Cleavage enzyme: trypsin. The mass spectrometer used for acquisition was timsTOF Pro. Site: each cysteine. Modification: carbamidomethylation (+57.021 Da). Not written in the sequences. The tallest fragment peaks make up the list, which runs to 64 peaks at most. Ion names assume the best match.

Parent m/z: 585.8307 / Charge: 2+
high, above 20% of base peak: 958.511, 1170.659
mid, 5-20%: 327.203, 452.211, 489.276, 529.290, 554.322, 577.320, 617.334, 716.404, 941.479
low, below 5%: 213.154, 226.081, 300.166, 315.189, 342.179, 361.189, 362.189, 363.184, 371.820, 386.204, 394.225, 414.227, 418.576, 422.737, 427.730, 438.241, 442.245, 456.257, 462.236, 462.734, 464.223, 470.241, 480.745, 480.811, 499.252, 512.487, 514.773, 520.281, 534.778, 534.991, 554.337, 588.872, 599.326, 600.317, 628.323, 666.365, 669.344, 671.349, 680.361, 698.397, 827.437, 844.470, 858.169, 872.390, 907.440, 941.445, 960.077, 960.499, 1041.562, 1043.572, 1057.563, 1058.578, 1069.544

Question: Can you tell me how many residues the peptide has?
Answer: The peptide has 10 residues.

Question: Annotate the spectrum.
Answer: 300.166: y5-H2O++ | 327.203: b3+ | 342.179: int(VNQ) | 361.189: y3+ | 414.227: y7-NH3++ | 422.737: y7++ | 438.241: b4-NH3+ | 489.276: y4+ | 520.281: y9-H2O++ | 529.290: y9++ | 554.337: b5+ | 577.320: precursor-NH3++ | 599.326: y5-H2O+ | 600.317: y5-NH3+ | 617.334: y5+ | 698.397: y6-H2O+ | 716.404: y6+ | 827.437: y7-NH3+ | 844.470: y7+ | 941.479: y8-NH3+ | 958.511: y8+ | 1057.563: y9+ | 1170.659: precursor+

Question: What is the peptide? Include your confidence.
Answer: IVNQVQKGER
Confidence: very strong, 99%
Other candidates: nothing close